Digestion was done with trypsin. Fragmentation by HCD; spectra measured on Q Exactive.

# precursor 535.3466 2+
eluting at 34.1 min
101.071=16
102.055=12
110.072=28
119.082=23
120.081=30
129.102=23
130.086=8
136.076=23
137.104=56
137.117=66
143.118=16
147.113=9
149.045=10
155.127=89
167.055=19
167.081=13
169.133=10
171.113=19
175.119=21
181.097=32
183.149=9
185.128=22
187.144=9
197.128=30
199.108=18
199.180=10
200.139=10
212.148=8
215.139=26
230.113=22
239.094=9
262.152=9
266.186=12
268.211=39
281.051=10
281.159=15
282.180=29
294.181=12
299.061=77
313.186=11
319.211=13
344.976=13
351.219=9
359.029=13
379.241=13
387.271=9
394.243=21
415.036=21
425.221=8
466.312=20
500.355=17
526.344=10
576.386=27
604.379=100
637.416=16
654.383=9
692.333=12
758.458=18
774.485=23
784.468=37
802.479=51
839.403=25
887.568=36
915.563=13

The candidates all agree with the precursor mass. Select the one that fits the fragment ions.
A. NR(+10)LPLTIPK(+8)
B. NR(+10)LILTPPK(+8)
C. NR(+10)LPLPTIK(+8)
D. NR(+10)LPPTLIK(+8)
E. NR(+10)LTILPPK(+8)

NR(+10)LPLPTIK(+8), labeled C. The b and y ion matches total 6 for A, 4 for B, 9 for C, 6 for D and 4 for E.

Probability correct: 99%
Annotated peaks: y1-H2O at 137.117, y1 at 155.127, y2 at 268.211, b2 at 281.159, b5-NH3 2+ at 294.181, b6 2+ at 351.219, b3 at 394.243, y4 at 466.312, parent-H2O 2+ at 526.344, a5 at 576.386, b5 at 604.379, a7 at 774.485, b7-H2O at 784.468, b7 at 802.479, a8 at 887.568, b8 at 915.563